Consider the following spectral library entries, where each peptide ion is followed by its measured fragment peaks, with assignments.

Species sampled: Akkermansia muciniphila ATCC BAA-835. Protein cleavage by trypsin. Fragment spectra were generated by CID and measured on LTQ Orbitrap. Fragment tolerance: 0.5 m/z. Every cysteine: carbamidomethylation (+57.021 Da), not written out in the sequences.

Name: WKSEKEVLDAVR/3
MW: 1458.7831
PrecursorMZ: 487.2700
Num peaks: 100
158.09 3
158.96 2
170.14 6
170.93 2
175.13 2 y1
185.98 2
204.06 3
225.09 3
229.07 2
238.86 1
256.31 2
270.08 4
285.33 3
286.18 2
297.39 4
298.20 9 b2-NH3
300.98 2
312.95 2
315.22 5 b2
316.97 2
321.71 1
345.13 11 y3
372.03 1
376.76 2
385.96 4
394.64 2
397.69 1
398.95 4
402.37 2
403.06 1
412.88 3
418.93 2
421.99 3
425.27 1
426.39 4
430.45 4
435.59 8 b7-H2O 2+ or b7-NH3 2+
437.83 3
442.42 2
444.34 14 b7 2+
452.57 3
453.28 2
455.35 1
460.28 20 y4
465.33 5
466.35 5
469.08 3
469.95 3
470.59 2
472.05 13
472.78 2
474.04 4
474.86 2
475.68 10
477.82 22
478.66 3
481.33 3
500.68 6
501.36 1
520.53 1
522.25 1
529.63 2
540.47 3
549.89 2
556.48 2
558.34 4
564.48 2
573.34 100 y5
574.38 5 y5 13C
575.46 3
584.35 4
585.39 1
628.04 3
632.44 3
634.65 2
637.34 7 y11 2+
639.83 2
642.05 2
643.37 6 b11 2+
656.51 5
658.23 2
659.25 3
671.76 4
672.56 3
678.48 2
686.24 3
687.22 1
688.40 5
739.15 1
747.27 2
748.35 8
760.90 4
761.67 2
770.52 2
787.45 3
801.44 6 y7
835.36 2
842.10 2
870.34 1
887.33 2
Certainty: high